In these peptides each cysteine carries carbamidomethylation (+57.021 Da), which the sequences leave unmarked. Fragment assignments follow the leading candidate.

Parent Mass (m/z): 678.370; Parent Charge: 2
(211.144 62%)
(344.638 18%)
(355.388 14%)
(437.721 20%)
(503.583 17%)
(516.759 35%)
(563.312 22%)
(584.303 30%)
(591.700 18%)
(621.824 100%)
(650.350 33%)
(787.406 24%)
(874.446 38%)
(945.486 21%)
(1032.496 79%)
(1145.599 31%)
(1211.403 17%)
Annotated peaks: 563.312 y4+, 650.350 y5+, 787.406 y6+, 874.446 y7+, 437.721 y7++, 945.486 y8+, 1032.496 y9+, 516.759 y9++, 1145.599 y10+, 621.824 y11++, 211.144 b2+
Proposed peptides:
  LPISASHSSK(lac)TR | probable
Chemical formula: C57H98N18O20
Share of listed intensity explained: 80%
Cleavages seen: 8 of 11
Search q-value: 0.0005
Source protein: Nuclear pore complex protein Nup98-Nup96 (NUP98, P52948)
Measured neutral mass: 1354.725 Da

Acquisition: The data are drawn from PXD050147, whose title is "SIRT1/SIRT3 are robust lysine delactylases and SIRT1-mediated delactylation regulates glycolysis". Species: Homo sapiens. Recorded for this sample: strain: HepG2; material: cells; health: hepatoblastoma; genotype: wild type; extract: lysine lactylation peptide enrichment (pan anti-Kla). The proteins were cleaved with trypsin. Mass spectrometer: Q Exactive HF. Fragmentation method: HCD.